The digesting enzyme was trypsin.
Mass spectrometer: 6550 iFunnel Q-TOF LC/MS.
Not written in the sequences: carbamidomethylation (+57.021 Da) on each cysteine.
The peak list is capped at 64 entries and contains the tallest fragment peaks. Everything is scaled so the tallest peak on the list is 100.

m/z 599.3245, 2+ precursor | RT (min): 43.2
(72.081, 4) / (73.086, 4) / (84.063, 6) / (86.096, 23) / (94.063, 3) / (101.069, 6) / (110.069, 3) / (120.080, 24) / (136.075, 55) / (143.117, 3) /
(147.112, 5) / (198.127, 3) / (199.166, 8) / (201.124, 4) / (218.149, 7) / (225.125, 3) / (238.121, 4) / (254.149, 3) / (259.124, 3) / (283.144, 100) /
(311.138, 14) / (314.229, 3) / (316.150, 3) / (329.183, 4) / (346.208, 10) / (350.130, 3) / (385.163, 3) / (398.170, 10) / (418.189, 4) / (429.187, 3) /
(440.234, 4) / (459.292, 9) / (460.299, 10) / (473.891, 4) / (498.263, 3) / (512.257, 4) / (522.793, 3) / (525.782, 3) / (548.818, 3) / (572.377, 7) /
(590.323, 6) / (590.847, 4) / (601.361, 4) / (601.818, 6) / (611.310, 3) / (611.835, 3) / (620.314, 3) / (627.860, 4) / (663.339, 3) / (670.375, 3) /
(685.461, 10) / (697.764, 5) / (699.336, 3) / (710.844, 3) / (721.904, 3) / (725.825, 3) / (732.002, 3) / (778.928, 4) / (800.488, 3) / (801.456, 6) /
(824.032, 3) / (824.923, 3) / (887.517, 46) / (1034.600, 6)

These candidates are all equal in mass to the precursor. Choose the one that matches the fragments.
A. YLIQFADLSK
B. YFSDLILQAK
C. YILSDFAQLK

Candidate B: YFSDLILQAK. Per candidate, the matched b and y ions number 2 for A, 11 for B and 3 for C.

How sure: 99%
Assignments: {"a2": 283.144, "imm Y": 136.075, "y8": 887.517, "imm F": 120.080, "imm L/I": 86.096, "b2": 311.138, "y6": 685.461, "b3": 398.170, "y3": 346.208, "y4": 459.292, "y2": 218.149, "y5": 572.377, "precursor-H2O^2+": 590.323, "y9": 1034.600, "y1": 147.112, "y3-NH3": 329.183, "y2-NH3": 201.124, "internal SDL": 316.150, "y7": 800.488}